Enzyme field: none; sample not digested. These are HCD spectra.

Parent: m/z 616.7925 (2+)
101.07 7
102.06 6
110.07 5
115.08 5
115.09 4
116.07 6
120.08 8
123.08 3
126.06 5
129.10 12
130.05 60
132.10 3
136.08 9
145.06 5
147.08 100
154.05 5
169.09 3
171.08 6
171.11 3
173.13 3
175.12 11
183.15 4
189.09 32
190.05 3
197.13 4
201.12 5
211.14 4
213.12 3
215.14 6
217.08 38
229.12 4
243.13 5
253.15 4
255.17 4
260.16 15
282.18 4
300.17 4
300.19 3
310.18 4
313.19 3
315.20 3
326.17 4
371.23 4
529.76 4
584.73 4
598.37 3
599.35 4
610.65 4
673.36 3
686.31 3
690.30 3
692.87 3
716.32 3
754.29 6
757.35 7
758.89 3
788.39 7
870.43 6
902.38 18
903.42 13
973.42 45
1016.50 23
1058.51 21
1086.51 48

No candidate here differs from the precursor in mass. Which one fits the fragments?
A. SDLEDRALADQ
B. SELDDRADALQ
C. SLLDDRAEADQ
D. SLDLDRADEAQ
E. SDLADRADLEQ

SELDDRADALQ, candidate B.

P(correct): 99%
Ions assigned: 147.08 y1, 260.16 y2, 673.36 y6, 788.39 y7, 903.42 y8, 1016.50 y9, 217.08 b2, 716.32 b6, 902.38 b8, 973.42 b9, 1086.51 b10, 130.05 y1-NH3, 243.13 y2-NH3, 313.19 y3-H2O, 189.09 a2, 1058.51 a10, 201.12 internal LD-CO, 229.12 internal LD, 101.07 imm(Q), 102.06 imm(E)